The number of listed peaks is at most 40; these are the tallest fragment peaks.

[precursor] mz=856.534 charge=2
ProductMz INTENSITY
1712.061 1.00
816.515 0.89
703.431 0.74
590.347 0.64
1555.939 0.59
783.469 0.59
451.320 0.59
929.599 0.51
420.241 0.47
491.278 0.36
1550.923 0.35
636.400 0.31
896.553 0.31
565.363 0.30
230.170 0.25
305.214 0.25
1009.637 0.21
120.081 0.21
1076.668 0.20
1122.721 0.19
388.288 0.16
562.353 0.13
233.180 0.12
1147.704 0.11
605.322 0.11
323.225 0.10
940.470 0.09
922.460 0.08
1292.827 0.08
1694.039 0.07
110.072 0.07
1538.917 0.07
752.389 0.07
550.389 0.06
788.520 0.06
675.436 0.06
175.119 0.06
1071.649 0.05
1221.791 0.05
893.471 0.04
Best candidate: (tmtpro)-DAVLLIFANK(tmtpro)
Probability: 0.99
Calculated monoisotopic mass: 1711.0529 Da
Bond coverage: 9 of 9
Source protein: ADP-ribosylation factor (ARF4, A0A9F2PMG4)
Position in protein: 118-127
Stretches of unproven order: none
Interpreted peaks: precursor+ at 1712.061, b5+ at 816.515, b4+ at 703.431, b3+ at 590.347, y4+ at 783.469, y1+ at 451.320, b6+ at 929.599, b1+ at 420.241, b2+ at 491.278, y3+ at 636.400, y5+ at 896.553, y2+ at 565.363, tag ion at 305.214, y6+ at 1009.637, immonium F at 120.081, b7+ at 1076.668, y7+ at 1122.721, a3+ at 562.353, b8+ at 1147.704, y9+ at 1292.827, a5+ at 788.520, a4+ at 675.436, y8+ at 1221.791

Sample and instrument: Organism: Python bivittatus. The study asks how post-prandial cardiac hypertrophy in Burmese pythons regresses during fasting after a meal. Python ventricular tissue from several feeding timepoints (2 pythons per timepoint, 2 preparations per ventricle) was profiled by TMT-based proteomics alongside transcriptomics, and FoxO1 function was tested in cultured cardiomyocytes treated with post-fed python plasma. Conditions of this sample: material: heart ventricle tissue; mixed: pooled feeding timepoints (TMT multiplex). Protease for the digest: trypsin. Spectra from Q Exactive HF-X. Fragment peaks have been charge-reduced to 1+ wherever their charge could be determined.